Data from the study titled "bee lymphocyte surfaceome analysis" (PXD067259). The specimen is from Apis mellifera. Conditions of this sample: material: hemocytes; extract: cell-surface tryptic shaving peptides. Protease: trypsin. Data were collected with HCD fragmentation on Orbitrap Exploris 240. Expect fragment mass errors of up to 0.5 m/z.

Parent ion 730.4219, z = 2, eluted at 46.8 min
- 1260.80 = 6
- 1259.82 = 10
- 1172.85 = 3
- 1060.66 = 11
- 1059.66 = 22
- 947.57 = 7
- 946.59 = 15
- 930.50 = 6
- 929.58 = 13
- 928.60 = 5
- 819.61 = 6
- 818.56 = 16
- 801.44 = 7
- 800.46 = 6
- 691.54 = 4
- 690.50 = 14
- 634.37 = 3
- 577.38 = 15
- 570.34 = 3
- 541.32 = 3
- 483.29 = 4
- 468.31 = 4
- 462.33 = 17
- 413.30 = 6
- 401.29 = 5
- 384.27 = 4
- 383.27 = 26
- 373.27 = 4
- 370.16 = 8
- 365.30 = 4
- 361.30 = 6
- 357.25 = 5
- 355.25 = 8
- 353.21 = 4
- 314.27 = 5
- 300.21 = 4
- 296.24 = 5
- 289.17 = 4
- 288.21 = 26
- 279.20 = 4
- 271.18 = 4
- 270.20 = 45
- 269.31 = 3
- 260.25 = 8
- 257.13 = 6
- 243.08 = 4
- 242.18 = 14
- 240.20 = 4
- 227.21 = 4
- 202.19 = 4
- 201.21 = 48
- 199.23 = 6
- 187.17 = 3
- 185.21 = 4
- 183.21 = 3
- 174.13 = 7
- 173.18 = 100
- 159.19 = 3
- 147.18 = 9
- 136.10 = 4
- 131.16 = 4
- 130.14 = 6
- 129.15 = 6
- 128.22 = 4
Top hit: SISILQQIDTTIK
Assignment confidence: 0.99
Mods: none | Molecular formula: C64H114N16O22 | Mass error: -0.1 ppm | Matched intensity: 75% | Cleavages seen: 10 of 12 | Protein: Eukaryotic initiation factor 4A (411989, A0A7M7R795) | Species: Apis mellifera | Measured neutral mass: 1458.829 Da | Residues the ladder does not order: S1-I2, T11-I12
Explained peaks:
- 1260.80 = 6 = y11 isotope
- 1259.82 = 10 = y11
- 1172.85 = 3 = none
- 1060.66 = 11 = y9 isotope
- 1059.66 = 22 = y9
- 947.57 = 7 = y8 isotope
- 946.59 = 15 = y8
- 930.50 = 6 = y8-NH3 isotope
- 929.58 = 13 = y8-NH3
- 928.60 = 5 = y8-H2O
- 819.61 = 6 = y7 isotope
- 818.56 = 16 = y7
- 801.44 = 7 = y7-NH3
- 800.46 = 6 = y7-H2O
- 691.54 = 4 = y6 isotope
- 690.50 = 14 = y6
- 634.37 = 3 = none
- 577.38 = 15 = y5
- 570.34 = 3 = none
- 541.32 = 3 = none
- 483.29 = 4 = none
- 468.31 = 4 = none
- 462.33 = 17 = y4
- 413.30 = 6 = none
- 401.29 = 5 = b4
- 384.27 = 4 = none
- 383.27 = 26 = b4-H2O
- 373.27 = 4 = a4
- 370.16 = 8 = none
- 365.30 = 4 = none
- 361.30 = 6 = y3
- 357.25 = 5 = none
- 355.25 = 8 = none
- 353.21 = 4 = none
- 314.27 = 5 = none
- 300.21 = 4 = none
- 296.24 = 5 = none
- 289.17 = 4 = none
- 288.21 = 26 = b3
- 279.20 = 4 = none
- 271.18 = 4 = none
- 270.20 = 45 = b3-H2O
- 269.31 = 3 = none
- 260.25 = 8 = none
- 257.13 = 6 = none
- 243.08 = 4 = none
- 242.18 = 14 = y2-H2O
- 240.20 = 4 = none
- 227.21 = 4 = none
- 202.19 = 4 = none
- 201.21 = 48 = b2
- 199.23 = 6 = none
- 187.17 = 3 = none
- 185.21 = 4 = none
- 183.21 = 3 = b2-H2O
- 174.13 = 7 = none
- 173.18 = 100 = a2
- 159.19 = 3 = none
- 147.18 = 9 = y1
- 136.10 = 4 = none
- 131.16 = 4 = none
- 130.14 = 6 = none
- 129.15 = 6 = y1-H2O
- 128.22 = 4 = none